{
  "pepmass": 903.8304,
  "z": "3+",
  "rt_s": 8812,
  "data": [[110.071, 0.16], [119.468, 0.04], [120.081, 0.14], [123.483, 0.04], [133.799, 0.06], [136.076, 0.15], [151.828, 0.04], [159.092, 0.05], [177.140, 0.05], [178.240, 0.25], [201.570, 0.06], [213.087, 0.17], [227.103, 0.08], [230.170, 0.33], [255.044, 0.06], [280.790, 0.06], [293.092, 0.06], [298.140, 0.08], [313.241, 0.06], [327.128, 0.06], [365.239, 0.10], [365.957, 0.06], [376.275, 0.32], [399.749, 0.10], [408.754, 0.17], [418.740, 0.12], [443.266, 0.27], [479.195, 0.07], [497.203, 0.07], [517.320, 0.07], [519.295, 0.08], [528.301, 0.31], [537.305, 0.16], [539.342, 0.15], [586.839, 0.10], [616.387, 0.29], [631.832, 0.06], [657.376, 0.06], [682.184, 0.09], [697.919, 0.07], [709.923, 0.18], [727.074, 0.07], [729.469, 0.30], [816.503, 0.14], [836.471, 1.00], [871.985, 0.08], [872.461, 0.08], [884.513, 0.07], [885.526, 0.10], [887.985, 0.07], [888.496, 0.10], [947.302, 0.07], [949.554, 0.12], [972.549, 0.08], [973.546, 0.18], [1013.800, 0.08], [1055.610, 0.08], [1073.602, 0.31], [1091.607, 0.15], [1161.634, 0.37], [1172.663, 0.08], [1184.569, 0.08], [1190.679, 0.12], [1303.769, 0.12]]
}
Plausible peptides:
1) [TMT6plex]-SLSVLSSSTVIMNPDIPEAYK[TMT6plex] - 99%
Modified residues: a TMT 6/10/11-plex tag on the N-terminus and a TMT 6/10/11-plex tag on K21
Formula: C115[13C]8H203N25[15N]2O38S
Calculated monoisotopic mass: 2708.4712 Da
Error: -0.7 ppm
Protein: Replication protein A subunit (RPA1, A0ABI8AJ31)
Precursor neutral mass: 2708.469 Da
Residues whose order the peaks leave open: S1-S3, S7-T9, M12-N13, P14-D15, P17-A19
Peaks accounted for: 836.471 = y5, 1161.634 = y8, 230.170 = tag ion, 376.275 = y1, 1073.602 = b9-18, 729.469 = b5, 616.387 = b4, 213.087 = int. PD, 539.342 = y2, 136.076 = imm. Y, 1091.607 = b9, 816.503 = b6, 949.554 = y6, 1303.769 = b11, 1190.679 = b10, 418.740 = y5^2+, 885.526 = b7-18, 1172.663 = b10-18, 972.549 = b8-18, 298.140 = int. PEA, 227.103 = int. PE, 517.320 = b3, 327.128 = int. NPD

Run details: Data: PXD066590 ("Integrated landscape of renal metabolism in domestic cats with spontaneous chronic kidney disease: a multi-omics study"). Species: Felis catus. Experimental condition: material: kidney medulla. The proteins had been digested by trypsin. Recorded on Orbitrap Fusion Lumos.